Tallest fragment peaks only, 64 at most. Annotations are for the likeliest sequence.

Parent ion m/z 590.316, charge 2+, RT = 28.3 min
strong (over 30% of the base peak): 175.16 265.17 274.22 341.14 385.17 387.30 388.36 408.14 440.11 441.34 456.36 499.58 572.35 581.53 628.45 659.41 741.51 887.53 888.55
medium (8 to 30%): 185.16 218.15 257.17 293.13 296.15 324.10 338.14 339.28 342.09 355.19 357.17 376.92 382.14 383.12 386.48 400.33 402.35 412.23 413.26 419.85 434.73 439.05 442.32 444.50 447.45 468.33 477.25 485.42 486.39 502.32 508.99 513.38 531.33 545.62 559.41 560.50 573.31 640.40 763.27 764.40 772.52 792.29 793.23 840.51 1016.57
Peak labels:
887.53  y8
265.17  a2
581.53  prec-H2O++
408.14  b3
659.41  y6
888.55  y8 isotope
444.50  y8++
293.13  b2
531.33  y5
218.15  y2
402.35  y4
772.52  y7
1016.57  y9
Peptide call: YEDLKEALAK
How sure: 99%
Modified residues: none
Formula: C53H86N12O18
Share of listed intensity explained: 22%
Neutral mass: 1178.617 Da

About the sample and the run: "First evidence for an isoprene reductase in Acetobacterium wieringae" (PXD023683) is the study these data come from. Sample conditions: organism: enrichment culture (Acetobacterium wieringae and Comamonas sp.); material: cells; medium: H2/bicarbonate minimal medium; treatment: no isoprene; time: 10 days. The sample was digested using trypsin. Precursors were fragmented using HCD; instrument: Orbitrap Fusion Lumos. Low-resolution MS/MS; allow 0.5 m/z on fragment masses.